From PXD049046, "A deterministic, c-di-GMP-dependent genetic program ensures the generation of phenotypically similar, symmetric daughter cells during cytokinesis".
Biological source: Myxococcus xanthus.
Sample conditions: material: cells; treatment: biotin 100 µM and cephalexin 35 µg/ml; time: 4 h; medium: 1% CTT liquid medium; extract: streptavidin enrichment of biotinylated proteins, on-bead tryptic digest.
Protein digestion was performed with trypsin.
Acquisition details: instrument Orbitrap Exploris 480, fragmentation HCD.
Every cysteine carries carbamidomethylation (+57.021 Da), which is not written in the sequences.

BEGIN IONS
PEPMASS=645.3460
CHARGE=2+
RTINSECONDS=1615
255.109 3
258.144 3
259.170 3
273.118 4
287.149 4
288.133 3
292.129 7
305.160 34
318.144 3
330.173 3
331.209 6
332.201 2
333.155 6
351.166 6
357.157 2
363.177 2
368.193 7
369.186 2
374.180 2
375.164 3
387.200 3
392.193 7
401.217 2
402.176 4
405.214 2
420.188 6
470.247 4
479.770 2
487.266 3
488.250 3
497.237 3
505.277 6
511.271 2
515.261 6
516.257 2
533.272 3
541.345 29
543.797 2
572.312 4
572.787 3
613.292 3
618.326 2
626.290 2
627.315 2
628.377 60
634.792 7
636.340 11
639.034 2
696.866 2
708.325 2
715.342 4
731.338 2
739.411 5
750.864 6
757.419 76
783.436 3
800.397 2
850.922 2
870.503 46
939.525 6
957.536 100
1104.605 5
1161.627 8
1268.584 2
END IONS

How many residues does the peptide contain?
It has 13 residues.

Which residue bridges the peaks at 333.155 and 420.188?
The peaks are 87.033 apart, matching serine (S) with residue mass 87.032.

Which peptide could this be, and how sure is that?
GAGFSLESPLGVR
Chance of being right: 99%
Runners-up: nothing close

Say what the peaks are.
957.536 -> y9 | 757.419 -> y7 | 628.377 -> y6 | 870.503 -> y8 | 305.160 -> a4 | 541.345 -> y5 | 636.340 -> precursor-H2O++ | 1161.627 -> y11 | 292.129 -> int. GFS | 392.193 -> a5 | 420.188 -> b5 | 333.155 -> b4 | 515.261 -> b6-H2O | 939.525 -> y9-H2O | 331.209 -> y3 | 505.277 -> a6 | 739.411 -> y7-H2O | 1104.605 -> y10 | 402.176 -> b5-H2O | 572.312 -> y11-H2O++ | 533.272 -> b6 | 543.797 -> y10-H2O++ | 731.338 -> b8-H2O | 405.214 -> int. GFSL

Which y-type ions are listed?
y3, y5, y6, y7, y8, y9, y10 and y11.